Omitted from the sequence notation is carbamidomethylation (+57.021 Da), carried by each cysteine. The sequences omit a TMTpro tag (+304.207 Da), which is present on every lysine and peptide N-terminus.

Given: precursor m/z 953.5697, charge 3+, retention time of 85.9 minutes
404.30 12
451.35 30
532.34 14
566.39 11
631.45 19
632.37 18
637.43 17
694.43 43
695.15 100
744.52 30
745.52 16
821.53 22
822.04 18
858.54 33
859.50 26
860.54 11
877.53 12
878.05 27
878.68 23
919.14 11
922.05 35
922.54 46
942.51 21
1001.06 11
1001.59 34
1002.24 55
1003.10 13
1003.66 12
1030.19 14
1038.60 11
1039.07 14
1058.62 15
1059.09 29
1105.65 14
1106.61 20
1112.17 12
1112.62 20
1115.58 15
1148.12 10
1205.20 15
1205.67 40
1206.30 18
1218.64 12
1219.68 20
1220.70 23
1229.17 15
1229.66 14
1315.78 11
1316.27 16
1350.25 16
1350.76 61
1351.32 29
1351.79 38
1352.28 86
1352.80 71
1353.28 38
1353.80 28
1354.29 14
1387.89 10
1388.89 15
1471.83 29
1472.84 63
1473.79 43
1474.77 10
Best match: VQVINPKPGVLYSAFADK [near certain]
Chemical formula: C115[13C]21H219N25[15N]6O34; Error: -0.5 ppm; Cleavages seen: 13 of 17; Precursor neutral mass: 2857.687 Da; Order not shown by the fragments: P6-K7, P8-V10, S13-A14
Interpreted peaks:
b(1): 404.30
y(1): 451.35
b(2): 532.34
y(2): 566.39
b(3): 631.45
y(3): 637.43
b(7)^2: 694.43
b(4): 744.52
b(4) 13C: 745.52
b(5): 858.54
b(11)^2: 878.05
y(6): 942.51
y(13)^2: 1001.06
b(14)^2: 1038.60
y(7): 1105.65
y(8): 1218.64
b(7): 1387.89
y(11): 1471.83

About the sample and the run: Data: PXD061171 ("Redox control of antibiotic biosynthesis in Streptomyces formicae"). The sample was obtained from Streptomyces formicae. Sample details: material: whole-cell biomass; medium: SFM agar; time: 5 days growth. Proteolytic enzyme: trypsin. These are CID spectra acquired on Orbitrap Eclipse. Expect fragment mass errors of up to 0.5 m/z.